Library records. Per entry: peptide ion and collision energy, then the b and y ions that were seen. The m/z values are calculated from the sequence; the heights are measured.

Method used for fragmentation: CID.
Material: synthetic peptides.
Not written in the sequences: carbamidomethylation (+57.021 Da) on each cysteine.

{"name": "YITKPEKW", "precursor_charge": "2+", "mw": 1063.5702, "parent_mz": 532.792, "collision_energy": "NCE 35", "peaks": [[205.097, 799, "y1"], [277.155, 340, "b2"], [302.179, 20, "b5++"], [333.192, 360, "y2"], [344.195, 20, "y5++"], [366.700, 20, "b6++"], [394.719, 90, "y6++"], [430.747, 490, "b7++"], [451.261, 30, "y7++"], [462.235, 40, "y3"], [506.297, 40, "b4"], [603.350, 40, "b5"], [687.382, 180, "y5"], [732.393, 619, "b6"], [788.430, 989, "y6"], [860.488, 999, "b7"]]}

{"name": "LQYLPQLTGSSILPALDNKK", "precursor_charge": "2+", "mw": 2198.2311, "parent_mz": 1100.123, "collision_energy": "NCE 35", "peaks": [[389.251, 90, "y3"], [405.213, 220, "b3"], [504.278, 80, "y4"], [518.297, 70, "b4"], [615.350, 20, "b5"], [617.362, 50, "y5"], [672.380, 10, "y13++"], [688.399, 20, "y6"], [728.922, 20, "y14++"], [743.409, 50, "b6"], [785.452, 999, "y7"], [841.478, 819, "y16++"], [856.493, 70, "b7"], [898.020, 130, "y17++"], [898.536, 569, "y8"], [957.540, 90, "b8"], [979.552, 330, "y18++"], [1011.620, 120, "y9"], [1014.562, 40, "b9"], [1027.070, 20, "b19++"], [1043.581, 40, "y19++"], [1185.684, 60, "y11"], [1188.626, 30, "b11"], [1242.705, 310, "y12"], [1301.710, 110, "b12"], [1343.753, 290, "y13"], [1414.794, 190, "b13"], [1456.837, 110, "y14"], [1582.884, 20, "b15"], [1584.896, 30, "y15"], [1681.948, 689, "y16"], [1695.968, 60, "b16"], [1795.032, 30, "y17"], [1810.995, 50, "b17"], [1958.096, 10, "y18"]]}

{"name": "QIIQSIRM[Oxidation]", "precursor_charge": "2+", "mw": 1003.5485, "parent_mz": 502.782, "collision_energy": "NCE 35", "peaks": [[166.053, 333, "y1"], [242.150, 333, "b2"], [322.154, 721, "y2"], [325.668, 278, "y5++"], [355.234, 166, "b3"], [382.210, 500, "y6++"], [420.259, 166, "b7++"], [435.238, 278, "y3"], [438.752, 55, "y7++"], [483.293, 166, "b4"], [522.270, 999, "y4"], [650.329, 666, "y5"], [763.413, 500, "y6"], [839.510, 611, "b7"]]}

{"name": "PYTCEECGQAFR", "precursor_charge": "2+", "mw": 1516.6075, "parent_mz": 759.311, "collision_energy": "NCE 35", "peaks": [[261.123, 130, "b2"], [322.187, 150, "y2"], [362.171, 120, "b3"], [393.224, 240, "y3"], [521.283, 70, "y4"], [522.202, 60, "b4"], [578.305, 370, "y5"], [578.729, 60, "y9++"], [629.253, 190, "y10++"], [651.244, 140, "b5"], [710.785, 110, "y11++"], [738.335, 509, "y6"], [780.287, 120, "b6"], [867.378, 529, "y7"], [940.318, 110, "b7"], [996.420, 440, "y8"], [997.339, 100, "b8"], [1125.398, 170, "b9"], [1156.451, 519, "y9"], [1196.435, 130, "b10"], [1257.499, 999, "y10"], [1343.503, 110, "b11"], [1420.562, 80, "y11"]]}

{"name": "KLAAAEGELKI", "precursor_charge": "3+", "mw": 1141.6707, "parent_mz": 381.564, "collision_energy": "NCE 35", "peaks": [[132.102, 130, "y1"], [187.144, 30, "y3++"], [228.152, 40, "b5++"], [242.186, 40, "b2"], [251.665, 110, "y4++"], [260.197, 50, "y2"], [280.176, 200, "y5++"], [292.674, 240, "b6++"], [313.223, 50, "b3"], [321.184, 70, "b7++"], [344.697, 80, "y6++"], [373.281, 240, "y3"], [384.261, 20, "b4"], [385.706, 10, "b8++"], [415.735, 10, "y8++"], [442.248, 50, "b9++"], [455.298, 240, "b5"], [502.324, 80, "y4"], [506.295, 999, "b10++"], [559.345, 310, "y5"], [584.340, 170, "b6"], [641.362, 20, "b7"], [688.388, 20, "y6"], [770.404, 10, "b8"], [883.488, 50, "b9"]]}

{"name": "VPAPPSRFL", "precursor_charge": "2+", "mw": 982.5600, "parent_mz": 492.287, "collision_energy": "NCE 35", "peaks": [[197.128, 140, "b2"], [268.166, 170, "b3"], [310.182, 30, "y5++"], [358.708, 999, "y6++"], [365.218, 20, "b4"], [394.227, 140, "y7++"], [426.740, 30, "b8++"], [435.271, 20, "y3"], [442.753, 739, "y8++"], [619.356, 220, "y5"], [716.409, 529, "y6"], [787.446, 280, "y7"], [884.499, 20, "y8"]]}

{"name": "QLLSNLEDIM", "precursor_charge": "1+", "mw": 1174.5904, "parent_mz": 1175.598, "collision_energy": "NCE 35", "peaks": [[556.309, 40, "b5"], [669.393, 50, "b6"], [734.339, 10, "y6"], [798.436, 80, "b7"], [821.371, 30, "y7"], [913.463, 300, "b8"], [934.455, 20, "y8"], [1026.547, 999, "b9"]]}

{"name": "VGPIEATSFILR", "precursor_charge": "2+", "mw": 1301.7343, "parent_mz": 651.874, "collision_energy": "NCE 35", "peaks": [[254.150, 20, "b3"], [288.203, 40, "y2"], [367.234, 40, "b4"], [401.287, 50, "y3"], [468.761, 30, "y8++"], [496.277, 70, "b5"], [548.355, 90, "y4"], [567.314, 70, "b6"], [573.830, 999, "y10++"], [602.340, 200, "y11++"], [635.388, 140, "y5"], [668.361, 20, "b7"], [736.435, 230, "y6"], [755.393, 20, "b8"], [807.472, 360, "y7"], [902.462, 20, "b9"], [936.515, 380, "y8"], [1015.546, 30, "b10"], [1049.599, 30, "y9"], [1128.630, 30, "b11"], [1146.652, 10, "y10"], [1203.673, 10, "y11"]]}

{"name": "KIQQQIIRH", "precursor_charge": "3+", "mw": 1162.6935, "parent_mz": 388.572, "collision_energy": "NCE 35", "peaks": [[156.077, 135, "y1"], [156.593, 40, "y2++"], [185.626, 27, "b3++"], [213.135, 67, "y3++"], [242.186, 95, "b2"], [249.655, 95, "b4++"], [269.677, 95, "y4++"], [312.178, 149, "y2"], [313.685, 162, "b5++"], [333.706, 40, "y5++"], [370.245, 324, "b3"], [397.735, 27, "y6++"], [425.262, 999, "y3"], [461.764, 135, "y7++"], [498.303, 135, "b4"], [504.819, 257, "b8++"], [518.307, 432, "y8++"], [538.346, 297, "y4"], [626.362, 243, "b5"], [666.405, 27, "y5"], [739.446, 27, "b6"]]}

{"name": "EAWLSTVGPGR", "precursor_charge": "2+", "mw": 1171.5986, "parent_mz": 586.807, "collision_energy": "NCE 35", "peaks": [[175.119, 20, "y1"], [201.087, 10, "b2"], [329.193, 300, "y3"], [386.215, 999, "y4"], [387.166, 300, "b3"], [485.283, 210, "y5"], [486.767, 180, "y9++"], [500.250, 170, "b4"], [522.285, 10, "y10++"], [673.363, 519, "y7"], [688.330, 50, "b6"], [786.447, 180, "y8"], [787.398, 240, "b7"], [844.420, 120, "b8"], [972.526, 40, "y9"], [998.494, 10, "b10"]]}

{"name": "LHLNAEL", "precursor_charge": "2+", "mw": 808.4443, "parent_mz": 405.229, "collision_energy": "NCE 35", "peaks": [[132.102, 230, "y1"], [251.150, 10, "b2"], [261.145, 30, "y2"], [332.182, 50, "y3"], [339.682, 210, "b6++"], [348.687, 20, "y6++"], [364.234, 80, "b3"], [446.225, 10, "y4"], [478.277, 30, "b4"], [549.314, 90, "b5"], [559.309, 10, "y5"], [678.357, 999, "b6"]]}

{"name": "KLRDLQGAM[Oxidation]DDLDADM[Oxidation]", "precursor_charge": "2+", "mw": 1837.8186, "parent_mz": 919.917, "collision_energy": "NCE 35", "peaks": [[281.080, 40, "y2"], [352.117, 60, "y3"], [398.287, 30, "b3"], [467.144, 50, "y4"], [513.314, 220, "b4"], [572.793, 40, "b10++"], [580.228, 130, "y5"], [626.398, 100, "b5"], [630.306, 80, "b11++"], [686.848, 40, "b12++"], [695.255, 90, "y6"], [744.362, 609, "b13++"], [754.457, 300, "b6"], [779.880, 170, "b14++"], [799.327, 10, "y14++"], [810.282, 40, "y7"], [811.478, 70, "b7"], [837.394, 999, "b15++"], [855.869, 400, "y15++"], [882.516, 140, "b8"], [957.318, 40, "y8"], [1028.355, 20, "y9"], [1029.551, 100, "b9"], [1085.376, 90, "y10"], [1144.578, 300, "b10"], [1213.435, 30, "y11"], [1259.605, 290, "b11"], [1326.519, 120, "y12"], [1372.689, 100, "b12"], [1441.546, 20, "y13"], [1487.716, 140, "b13"], [1558.753, 20, "b14"], [1597.647, 30, "y14"], [1673.780, 10, "b15"]]}

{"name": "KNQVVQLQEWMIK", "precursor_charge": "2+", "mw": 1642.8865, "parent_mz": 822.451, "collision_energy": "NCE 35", "peaks": [[243.145, 70, "b2"], [260.197, 60, "y2"], [371.204, 50, "b3"], [391.237, 130, "y3"], [469.775, 10, "b8++"], [470.272, 100, "b4"], [534.296, 40, "b9++"], [538.284, 20, "y8++"], [569.341, 260, "b5"], [577.317, 410, "y4"], [587.818, 10, "y9++"], [627.336, 80, "b10++"], [637.352, 30, "y10++"], [692.856, 110, "b11++"], [697.399, 110, "b6"], [701.382, 50, "y11++"], [706.359, 240, "y5"], [749.398, 120, "b12++"], [758.403, 170, "y12++"], [810.483, 170, "b7"], [834.418, 250, "y6"], [938.542, 150, "b8"], [947.502, 430, "y7"], [1067.584, 310, "b9"], [1075.560, 769, "y8"], [1174.629, 999, "y9"], [1253.664, 180, "b10"], [1273.697, 380, "y10"], [1384.704, 310, "b11"], [1401.756, 210, "y11"], [1497.788, 230, "b12"], [1515.799, 280, "y12"]]}